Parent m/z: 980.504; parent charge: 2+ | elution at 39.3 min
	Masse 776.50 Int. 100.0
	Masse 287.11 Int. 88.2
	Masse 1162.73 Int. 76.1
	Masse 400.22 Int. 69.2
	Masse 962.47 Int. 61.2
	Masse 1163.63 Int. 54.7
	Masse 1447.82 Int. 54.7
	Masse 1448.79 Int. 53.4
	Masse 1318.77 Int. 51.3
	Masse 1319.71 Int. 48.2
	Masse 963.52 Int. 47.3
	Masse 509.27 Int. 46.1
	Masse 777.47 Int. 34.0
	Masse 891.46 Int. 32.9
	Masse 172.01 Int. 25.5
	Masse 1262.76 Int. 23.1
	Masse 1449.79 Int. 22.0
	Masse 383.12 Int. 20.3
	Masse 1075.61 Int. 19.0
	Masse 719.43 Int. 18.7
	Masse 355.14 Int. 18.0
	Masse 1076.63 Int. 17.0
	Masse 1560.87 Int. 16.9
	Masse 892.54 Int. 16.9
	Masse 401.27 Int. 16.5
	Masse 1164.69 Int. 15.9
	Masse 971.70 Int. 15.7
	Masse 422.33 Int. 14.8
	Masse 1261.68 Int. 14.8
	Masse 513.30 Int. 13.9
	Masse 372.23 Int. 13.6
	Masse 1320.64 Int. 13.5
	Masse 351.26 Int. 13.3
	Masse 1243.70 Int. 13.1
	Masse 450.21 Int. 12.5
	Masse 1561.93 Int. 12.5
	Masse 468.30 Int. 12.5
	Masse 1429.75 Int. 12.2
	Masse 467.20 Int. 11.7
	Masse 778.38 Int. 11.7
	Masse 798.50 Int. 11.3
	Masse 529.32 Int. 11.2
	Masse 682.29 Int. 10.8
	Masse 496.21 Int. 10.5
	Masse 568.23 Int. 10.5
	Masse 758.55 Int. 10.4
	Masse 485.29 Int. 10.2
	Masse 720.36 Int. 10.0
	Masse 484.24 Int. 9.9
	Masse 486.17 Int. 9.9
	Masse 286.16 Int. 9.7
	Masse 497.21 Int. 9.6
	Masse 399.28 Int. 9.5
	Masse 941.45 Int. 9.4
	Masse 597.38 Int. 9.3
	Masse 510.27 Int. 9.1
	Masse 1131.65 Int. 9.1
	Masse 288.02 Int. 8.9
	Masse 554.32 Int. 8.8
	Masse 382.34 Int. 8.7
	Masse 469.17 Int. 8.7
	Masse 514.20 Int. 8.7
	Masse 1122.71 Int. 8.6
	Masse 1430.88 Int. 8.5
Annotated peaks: 776.50 -> y8 | 287.11 -> b3 | 1162.73 -> y12 | 400.22 -> b4 | 962.47 -> y10 | 1163.63 -> y12+i | 1447.82 -> y15 | 1448.79 -> y15+i | 1318.77 -> y14 | 1319.71 -> y14+i | 963.52 -> y10+i | 509.27 -> y5 | 777.47 -> y8+i | 891.46 -> y9 | 172.01 -> b2 | 383.12 -> b4-17 | 1075.61 -> y11 | 719.43 -> y7 | 1560.87 -> y16 | 892.54 -> y9+i | 401.27 -> b4+i | 971.70 -> prec-18^2 | 422.33 -> y4 | 1261.68 -> y13 | 513.30 -> b5 | 372.23 -> a4 | 351.26 -> y3 | 1243.70 -> y13-18 | 1561.93 -> y16+i | 1429.75 -> y15-18 | 798.50 -> b8 | 682.29 -> b7-17 | 496.21 -> b5-17 | 485.29 -> a5 | 720.36 -> y7+i | 510.27 -> y5+i | 382.34 -> b4-18 | 1430.88 -> y15-18+i
Proposed sequence: NGDLIEGVSLADGPISAGFK
How sure: very high, 99%
PTMs: none
Explained intensity: 79%
Bonds covered: 15 of 19

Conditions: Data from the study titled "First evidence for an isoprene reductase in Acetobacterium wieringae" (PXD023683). Pooled cell aggregates bead-beaten, 30 kDa filter washed, FASP with DTT/iodoacetamide and trypsin; nanoLC C18 30 min gradient, Orbitrap Fusion Lumos positive ESI data-dependent acquisition, label-free. Digestion was done with trypsin. Fragment spectra were generated by HCD and measured on Orbitrap Fusion Lumos. Fragments were measured at unit resolution, so match them within 0.5 m/z.